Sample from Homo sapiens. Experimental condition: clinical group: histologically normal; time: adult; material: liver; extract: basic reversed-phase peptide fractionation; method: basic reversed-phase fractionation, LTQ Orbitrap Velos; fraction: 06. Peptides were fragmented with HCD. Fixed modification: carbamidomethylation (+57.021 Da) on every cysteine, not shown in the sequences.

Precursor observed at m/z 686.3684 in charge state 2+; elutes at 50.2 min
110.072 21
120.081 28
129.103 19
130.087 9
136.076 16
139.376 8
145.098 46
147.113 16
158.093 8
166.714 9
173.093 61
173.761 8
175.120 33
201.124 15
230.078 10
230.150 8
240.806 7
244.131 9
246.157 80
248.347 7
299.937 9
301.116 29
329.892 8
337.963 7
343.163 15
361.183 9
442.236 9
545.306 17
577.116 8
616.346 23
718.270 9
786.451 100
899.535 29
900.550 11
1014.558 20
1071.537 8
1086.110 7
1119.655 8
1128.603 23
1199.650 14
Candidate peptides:
#1 TAANN(+0.98)LVAAAIDAR (prob. 0.95)
Chemical formula: C57H98N18O21 | Calculated mass: 1370.7154 Da | Matched intensity: 67% | Cleavages seen: 10 of 13 | Source protein: C-1-tetrahydrofolate synthase, cytoplasmic (MTHFD1, P11586) | Residues: 450-463 | Species: Homo sapiens | Neutral mass: 1370.722 Da
Marked peaks: 145.098 a2; 158.093 y1-NH3; 173.093 b2; 175.120 y1; 230.078 internal NN(+0.98); 244.131 b3; 246.157 y2; 301.116 internal ANN(+0.98); 343.163 internal NN(+0.98)L; 361.183 y3; 545.306 y5; 616.346 y6; 786.451 y8; 899.535 y9; 1014.558 y10; 1128.603 y11; 1199.650 y12